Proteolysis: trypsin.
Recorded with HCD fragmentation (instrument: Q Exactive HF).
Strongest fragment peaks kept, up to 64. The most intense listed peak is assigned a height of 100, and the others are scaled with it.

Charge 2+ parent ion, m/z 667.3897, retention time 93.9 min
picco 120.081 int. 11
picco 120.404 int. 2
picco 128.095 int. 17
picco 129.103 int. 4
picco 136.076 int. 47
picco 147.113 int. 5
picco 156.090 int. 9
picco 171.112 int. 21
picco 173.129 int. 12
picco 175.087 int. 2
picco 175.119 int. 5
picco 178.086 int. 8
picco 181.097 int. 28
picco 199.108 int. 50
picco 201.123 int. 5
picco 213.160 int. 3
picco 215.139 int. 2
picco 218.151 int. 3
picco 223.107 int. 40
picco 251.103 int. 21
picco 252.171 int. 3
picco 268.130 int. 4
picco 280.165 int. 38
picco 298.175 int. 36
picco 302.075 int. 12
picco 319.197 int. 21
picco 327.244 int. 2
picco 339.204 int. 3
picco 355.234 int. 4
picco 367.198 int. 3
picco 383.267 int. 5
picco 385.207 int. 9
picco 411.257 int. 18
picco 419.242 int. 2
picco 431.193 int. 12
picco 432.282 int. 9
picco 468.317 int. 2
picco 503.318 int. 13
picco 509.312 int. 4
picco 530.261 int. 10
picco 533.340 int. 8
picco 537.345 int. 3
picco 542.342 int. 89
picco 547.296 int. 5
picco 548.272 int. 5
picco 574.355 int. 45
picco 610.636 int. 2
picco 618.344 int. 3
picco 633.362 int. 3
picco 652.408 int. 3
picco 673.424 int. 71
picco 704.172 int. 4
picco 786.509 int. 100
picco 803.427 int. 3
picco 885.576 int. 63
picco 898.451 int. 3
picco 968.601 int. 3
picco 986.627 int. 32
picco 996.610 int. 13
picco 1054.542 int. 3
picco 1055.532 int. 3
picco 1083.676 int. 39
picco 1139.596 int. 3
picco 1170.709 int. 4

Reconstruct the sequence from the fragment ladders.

The precursor is at m/z 667.3897, its charge is 2+, and its neutral mass is 1332.765 Da.

The y ions, taken from the C-terminus, build up from water plus a proton (19.018):
y1 147.113: +128.095 = K
y2 218.151: +71.038 = A
y3 319.197: +101.046 = T
y4 432.282: +113.085 = L/I
y5 503.318: +71.036 = A
y6 574.355: +71.037 = A
y7 673.424: +99.069 = V
y8 786.509: +113.085 = L/I
y9 885.576: +99.067 = V
y10 986.627: +101.051 = T
y11 1083.676: +97.049 = P
y12 1170.709: +87.033 = S
Beyond the last y ion, up to the whole peptide (MH+): 163.06 = Y

Beginning at a proton (1.007), read the b ions from the N-terminus:
b2 251.103: +250.096 = a gap that could be S + Y
b 548.272: +297.169 = unidentified residues

Matched peptide: YSPTVIVAAITAK. Calculated mass: 1332.765 Da. The steps do not tell L from I, so the letters chosen there are not shown by the ladders.

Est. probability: 0.99
Interpreted peaks: 786.509 y8, 542.342 y11++, 673.424 y7, 885.576 y9, 199.108 int. PT, 136.076 imm Y, 574.355 y6, 223.107 a2, 1083.676 y11, 280.165 int. PTV-H2O, 298.175 int. PTV, 986.627 y10, 181.097 int. PT-H2O, 319.197 y3, 251.103 b2, 171.112 int. VA, 411.257 int. PTVI, 503.318 y5, 431.193 b4-H2O, 530.261 b5-H2O, 385.207 int. SPTV, 432.282 y4, 533.340 y11-H2O++, 383.267 int. VIVA, 201.123 y2-NH3, 548.272 b5, 147.113 y1, 129.103 y1-H2O, 1170.709 y12, 355.234 int. IVAA, 218.151 y2, 213.160 int. VI, 215.139 int. IT